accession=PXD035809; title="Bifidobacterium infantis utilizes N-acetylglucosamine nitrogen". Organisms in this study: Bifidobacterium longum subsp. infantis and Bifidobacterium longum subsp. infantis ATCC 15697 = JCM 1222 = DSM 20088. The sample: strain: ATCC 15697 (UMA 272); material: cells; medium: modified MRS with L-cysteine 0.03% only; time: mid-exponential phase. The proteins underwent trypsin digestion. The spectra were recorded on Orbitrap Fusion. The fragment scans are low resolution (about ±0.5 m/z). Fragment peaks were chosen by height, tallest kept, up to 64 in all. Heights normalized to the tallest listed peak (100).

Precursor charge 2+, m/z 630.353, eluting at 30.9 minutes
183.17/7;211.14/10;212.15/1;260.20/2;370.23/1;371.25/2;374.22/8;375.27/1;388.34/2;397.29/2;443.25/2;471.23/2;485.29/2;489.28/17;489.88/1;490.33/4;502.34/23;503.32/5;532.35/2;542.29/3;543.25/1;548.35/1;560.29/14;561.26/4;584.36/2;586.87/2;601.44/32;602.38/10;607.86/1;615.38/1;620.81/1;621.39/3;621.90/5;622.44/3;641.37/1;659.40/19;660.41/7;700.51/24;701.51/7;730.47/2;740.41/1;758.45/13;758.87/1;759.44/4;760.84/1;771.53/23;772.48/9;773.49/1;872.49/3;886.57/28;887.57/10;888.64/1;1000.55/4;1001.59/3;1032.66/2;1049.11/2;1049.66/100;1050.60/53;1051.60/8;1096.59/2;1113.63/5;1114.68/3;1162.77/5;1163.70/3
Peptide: PIYDAVVNQLK, 0.50; else PLYDAVVNQLK, 0.50
Fragment matches under the best match: {"a2": 183.17, "b2": 211.14, "y2": 260.20, "b3": 374.22, "b3 13C": 375.27, "y3": 388.34, "b4-H2O": 471.23, "b4": 489.28, "y4": 502.34, "y4 13C": 503.32, "a5": 532.35, "b5-H2O": 542.29, "b5-H2O 13C": 543.25, "b5": 560.29, "b5 13C": 561.26, "y5": 601.44, "y5 13C": 602.38, "precursor-H2O++": 621.39, "b6": 659.40, "b6 13C": 660.41, "y6": 700.51, "y6 13C": 701.51, "b7": 758.45, "y7": 771.53, "y7 13C": 772.48, "b8": 872.49, "y8": 886.57, "y8 13C": 887.57, "b9": 1000.55, "b9 13C": 1001.59, "y9": 1049.66, "y9 13C": 1050.60, "b10": 1113.63, "b10 13C": 1114.68, "y10": 1162.77, "y10 13C": 1163.70}